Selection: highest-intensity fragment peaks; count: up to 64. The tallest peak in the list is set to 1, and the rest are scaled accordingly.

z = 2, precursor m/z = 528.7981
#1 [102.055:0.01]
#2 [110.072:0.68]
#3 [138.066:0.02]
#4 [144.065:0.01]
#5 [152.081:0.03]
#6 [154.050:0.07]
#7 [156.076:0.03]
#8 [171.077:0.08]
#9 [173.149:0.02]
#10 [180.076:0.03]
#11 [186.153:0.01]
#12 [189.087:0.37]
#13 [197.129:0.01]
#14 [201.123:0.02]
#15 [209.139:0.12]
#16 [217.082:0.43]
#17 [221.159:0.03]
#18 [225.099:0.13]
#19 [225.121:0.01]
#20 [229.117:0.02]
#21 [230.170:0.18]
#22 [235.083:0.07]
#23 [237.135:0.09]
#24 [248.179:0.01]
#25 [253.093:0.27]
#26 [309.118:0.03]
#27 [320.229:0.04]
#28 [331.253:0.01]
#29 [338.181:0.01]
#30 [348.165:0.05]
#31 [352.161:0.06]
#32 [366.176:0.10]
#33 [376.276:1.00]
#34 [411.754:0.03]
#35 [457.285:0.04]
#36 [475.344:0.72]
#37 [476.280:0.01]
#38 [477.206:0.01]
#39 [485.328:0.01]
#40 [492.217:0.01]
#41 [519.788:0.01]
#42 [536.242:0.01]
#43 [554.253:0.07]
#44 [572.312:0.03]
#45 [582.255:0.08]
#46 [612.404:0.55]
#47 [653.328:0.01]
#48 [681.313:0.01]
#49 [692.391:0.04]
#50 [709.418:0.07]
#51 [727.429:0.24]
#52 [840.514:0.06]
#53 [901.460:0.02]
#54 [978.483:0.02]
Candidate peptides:
- SEDIHVK(tmt) (0.70)
- SEIDHVK(tmt) (0.10)
What each peak is under the best match: 102.055 [imm E], 110.072 [imm H], 189.087 [a2], 201.123 [int DI-CO], 209.139 [int HV-CO], 217.082 [b2], 229.117 [int DI], 230.170 [tag ion], 237.135 [int HV], 366.176 [int DIH], 376.276 [y1], 411.754 [y5-H2O^2], 475.344 [y2], 476.280 [y6-H2O^2], 519.788 [precursor-H2O^2], 554.253 [a5], 582.255 [b5], 612.404 [y3], 840.514 [y5]

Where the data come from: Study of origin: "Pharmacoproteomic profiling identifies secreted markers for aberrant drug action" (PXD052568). In terms of species, the sample is from Homo sapiens. Secretome or cell samples prepared by SP3 with trypsin/LysC digestion, TMT or TMTpro labelling, and high-pH reversed-phase fractionation. Nano-LC C18 (50 cm) separation, data-dependent HCD on Q Exactive or Orbitrap Fusion Lumos. Sample conditions: strain: HepaRG. Protein cleavage by trypsin.